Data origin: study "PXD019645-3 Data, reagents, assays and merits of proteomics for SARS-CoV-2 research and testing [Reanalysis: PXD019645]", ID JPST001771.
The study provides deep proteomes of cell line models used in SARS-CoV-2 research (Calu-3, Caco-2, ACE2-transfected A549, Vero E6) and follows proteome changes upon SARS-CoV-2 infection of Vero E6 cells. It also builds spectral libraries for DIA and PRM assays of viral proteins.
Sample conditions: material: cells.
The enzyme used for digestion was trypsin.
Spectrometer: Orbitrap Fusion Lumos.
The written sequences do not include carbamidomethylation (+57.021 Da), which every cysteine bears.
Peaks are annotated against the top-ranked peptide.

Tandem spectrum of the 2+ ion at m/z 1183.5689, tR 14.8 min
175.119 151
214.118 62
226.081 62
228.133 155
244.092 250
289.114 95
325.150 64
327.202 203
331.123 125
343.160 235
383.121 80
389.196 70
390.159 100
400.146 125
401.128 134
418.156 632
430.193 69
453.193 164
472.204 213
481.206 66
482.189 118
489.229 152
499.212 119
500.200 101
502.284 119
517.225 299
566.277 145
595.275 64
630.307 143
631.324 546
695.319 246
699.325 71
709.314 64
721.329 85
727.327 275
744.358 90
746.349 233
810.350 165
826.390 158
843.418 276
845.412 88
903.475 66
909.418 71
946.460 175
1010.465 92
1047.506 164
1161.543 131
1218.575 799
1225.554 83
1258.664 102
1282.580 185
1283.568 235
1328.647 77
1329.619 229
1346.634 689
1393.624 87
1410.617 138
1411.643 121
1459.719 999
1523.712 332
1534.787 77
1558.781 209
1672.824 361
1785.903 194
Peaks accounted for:
- y1, 175.12
- y3, 453.19
- y4, 566.28
- y5, 695.32
- y6, 810.35
- y7, 909.42
- y8, 1010.47
- y10, 1225.55
- y11, 1282.58
- y12, 1410.62
- y13, 1523.71
- b3, 289.11
- b4, 418.16
- b5, 517.23
- b6, 630.31
- b7, 744.36
- b8, 843.42
- y3-CH4SO, 389.20
- y4-CH4SO, 502.28
- y5-CH4SO, 631.32
- y6-CH4SO, 746.35
- y7-CH4SO, 845.41
- y8-CH4SO, 946.46
- y9-CH4SO, 1047.51
- y11-CH4SO, 1218.58
- y12-CH4SO, 1346.63
- y12-NH3, 1393.62
- y13-CH4SO, 1459.72
- y14-CH4SO, 1558.78
- y15-CH4SO, 1672.82
- y16-CH4SO, 1785.90
- b4-H2O, 400.15
- b4-NH3, 401.13
- b5-H2O, 499.21
- b5-NH3, 500.20
- b7-NH3, 727.33
- b8-NH3, 826.39
- a4, 390.16
- a5, 489.23
- NEV-H2O internal, 325.15
- VLN internal, 327.20
- SNE internal, 331.12
- NEV internal, 343.16
- SNEV internal, 430.19
Proposed peptide: SSNEVLNVIQGNTTVDELMM(ox)R (confidence 55%); alternatively SSNEVLNVIQGNTTVDELM(ox)MR (confidence 45%)